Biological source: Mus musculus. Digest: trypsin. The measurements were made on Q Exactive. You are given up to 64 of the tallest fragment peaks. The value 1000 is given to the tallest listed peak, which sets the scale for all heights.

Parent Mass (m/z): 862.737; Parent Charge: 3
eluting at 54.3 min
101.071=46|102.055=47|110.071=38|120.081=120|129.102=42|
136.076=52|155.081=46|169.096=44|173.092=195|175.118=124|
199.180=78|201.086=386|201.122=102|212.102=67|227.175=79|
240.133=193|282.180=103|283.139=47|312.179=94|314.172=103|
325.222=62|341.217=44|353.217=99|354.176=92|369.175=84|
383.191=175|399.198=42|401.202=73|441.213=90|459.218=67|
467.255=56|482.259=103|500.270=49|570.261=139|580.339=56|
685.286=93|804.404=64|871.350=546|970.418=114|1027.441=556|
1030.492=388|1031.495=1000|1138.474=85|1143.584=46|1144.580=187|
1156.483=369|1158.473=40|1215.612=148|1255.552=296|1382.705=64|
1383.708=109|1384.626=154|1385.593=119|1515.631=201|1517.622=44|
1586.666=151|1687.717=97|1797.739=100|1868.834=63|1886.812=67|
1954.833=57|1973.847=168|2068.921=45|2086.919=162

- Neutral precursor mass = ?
  2585.189 Da, from (m/z − 1.00728) × 3.

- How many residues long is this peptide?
  Number of residues: 24.

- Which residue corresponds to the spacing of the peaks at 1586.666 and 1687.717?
  The distance between the peaks is 101.051, which fits the residue mass of threonine (T), 101.048.

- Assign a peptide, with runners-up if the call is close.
  AELSVLSAQTAMEVEGVGEDEEHR, 99%

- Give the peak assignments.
  1027.441 → y9
871.350 → y7
201.086 → b2
1156.483 → y10
1255.552 → y11
1515.631 → y13
173.092 → a2
383.191 → b4-18
1973.847 → y18
2086.919 → y19
1586.666 → y14
570.261 → y4
175.118 → y1
970.418 → y8
314.172 → b3
482.259 → b5-18
201.122 → internal-LS
1687.717 → y15
312.179 → y2
685.286 → y5
1138.474 → y10-18
401.202 → b4
1886.812 → y17
500.270 → b5
102.055 → immonium E
101.071 → immonium Q
2068.921 → y19-18
110.071 → immonium H

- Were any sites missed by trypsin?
  Zero missed sites.

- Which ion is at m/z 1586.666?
  It is y14 at m/z 1586.666: the last 14 residues (AMEVEGVGEDEEHR), charge 1+.

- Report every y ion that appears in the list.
  y1, y2, y4, y5, y7, y8, y9, y10, y11, y13, y14, y15, y17, y18 and y19.

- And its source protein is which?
  Striated muscle-specific serine/threonine-protein kinase (Speg, Q62407), residues 1575 to 1598.